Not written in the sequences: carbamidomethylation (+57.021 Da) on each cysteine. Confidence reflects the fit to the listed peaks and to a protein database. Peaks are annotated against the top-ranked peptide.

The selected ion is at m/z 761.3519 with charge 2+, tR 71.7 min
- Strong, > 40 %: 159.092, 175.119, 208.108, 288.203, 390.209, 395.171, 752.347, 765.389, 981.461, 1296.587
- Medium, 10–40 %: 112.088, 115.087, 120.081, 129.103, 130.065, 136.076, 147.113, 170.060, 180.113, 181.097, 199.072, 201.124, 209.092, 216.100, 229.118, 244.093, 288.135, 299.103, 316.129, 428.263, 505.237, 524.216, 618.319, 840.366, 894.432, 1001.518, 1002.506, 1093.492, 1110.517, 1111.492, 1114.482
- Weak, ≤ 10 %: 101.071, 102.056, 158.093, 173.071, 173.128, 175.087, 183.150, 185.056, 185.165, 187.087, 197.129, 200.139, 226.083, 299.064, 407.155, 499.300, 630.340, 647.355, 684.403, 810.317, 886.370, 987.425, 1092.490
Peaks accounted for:
  101.071 a1
  102.056 immonium E
  112.088 immonium R-17
  120.081 immonium F
  158.093 y1-17
  159.092 immonium W
  175.119 y1
  201.124 int(ID-28)
  208.108 b2-18
  209.092 b2-17
  216.100 int(SQ)
  229.118 int(ID)
  288.135 int(WE-28)
  316.129 int(WE)
  390.209 y3
  395.171 b3-17
  505.237 y4
  524.216 b4-17
  618.319 y5
  752.347 precursor-18^2
  765.389 y6
  886.370 b7-18
  894.432 y7
  981.461 y8
  1092.490 y9-18
  1114.482 b9-18
  1296.587 y10
Suggested sequence: QPWESEFIDSQR - confident, 99%
Monoisotopic mass: 1520.6896 Da | Share of listed intensity explained: 65% | Bond coverage: 8 of 11 | Protein: Pre-mRNA-processing-splicing factor 8 (PRPF8, Q6P2Q9) | Neutral mass: 1520.689 Da | Order taken from the database: Q1-P2, W3-E4, S10-Q11

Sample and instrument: Sample organism: Homo sapiens. Conditions of this sample: material: primary macrophages; treatment: influenza A virus infection (H3N2 Udorn); time: 6 h; extract: phosphopeptide enrichment (iron affinity); method: Q Exactive positive DDA top10 HCD, 110 min gradient. The fragmentation method was HCD.